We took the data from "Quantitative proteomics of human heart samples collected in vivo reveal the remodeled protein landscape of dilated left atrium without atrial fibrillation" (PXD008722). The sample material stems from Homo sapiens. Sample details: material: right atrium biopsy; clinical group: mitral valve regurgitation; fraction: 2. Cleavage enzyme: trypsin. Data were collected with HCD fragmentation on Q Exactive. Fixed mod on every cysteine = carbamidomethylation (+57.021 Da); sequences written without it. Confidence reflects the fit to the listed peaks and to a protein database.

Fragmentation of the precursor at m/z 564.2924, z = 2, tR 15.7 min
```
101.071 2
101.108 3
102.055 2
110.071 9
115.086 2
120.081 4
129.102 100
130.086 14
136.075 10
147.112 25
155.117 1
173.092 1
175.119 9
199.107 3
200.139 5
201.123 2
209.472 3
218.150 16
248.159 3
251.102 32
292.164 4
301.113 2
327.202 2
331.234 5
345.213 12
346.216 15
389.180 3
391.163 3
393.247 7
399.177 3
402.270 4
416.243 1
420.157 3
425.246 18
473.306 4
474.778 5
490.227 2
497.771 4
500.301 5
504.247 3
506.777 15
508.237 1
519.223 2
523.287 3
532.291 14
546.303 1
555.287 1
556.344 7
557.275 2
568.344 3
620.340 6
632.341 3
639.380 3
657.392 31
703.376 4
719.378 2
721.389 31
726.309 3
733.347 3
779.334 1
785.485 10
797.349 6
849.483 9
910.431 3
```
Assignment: DYKTM(ox)AALAK 99%
Monoisotopic mass: 1126.5692 Da
Precursor mass error: +0.9 ppm
Share of listed intensity explained: 82%
Backbone bonds with an ion: 9 of 9
Protein: cAMP-dependent protein kinase type I-alpha regulatory subunit (PRKAR1A, P10644)
Location: 121-130
Measured neutral mass: 1126.570 Da
Residues the ladder does not order: none
Ions assigned: K immonium = 101.108 | y1-18 = 129.102 | y1-17 = 130.086 | Y immonium = 136.075 | y1 = 147.112 | y2-18 = 200.139 | y2-17 = 201.123 | y2 = 218.150 | a2 = 251.102 | internal YK = 292.164 | internal AALA = 327.202 | y3 = 331.234 | b3-18 = 389.180 | internal TM(ox)AA = 391.163 | y8-64^2 = 393.247 | b7^2 = 399.177 | y4 = 402.270 | y8-18^2 = 416.243 | y8^2 = 425.246 | y5 = 473.306 | y9-64^2 = 474.778 | b4-18 = 490.227 | y9-18^2 = 497.771 | y9^2 = 506.777 | b4 = 508.237 | prec-64^2 = 532.291 | prec-18^2 = 555.287 | y6-64 = 556.344 | y6 = 620.340 | y7-64 = 657.392 | y7-18 = 703.376 | y7 = 721.389 | b6 = 726.309 | b7-64 = 733.347 | b7-18 = 779.334 | y8-64 = 785.485 | b7 = 797.349 | y8 = 849.483 | b8 = 910.431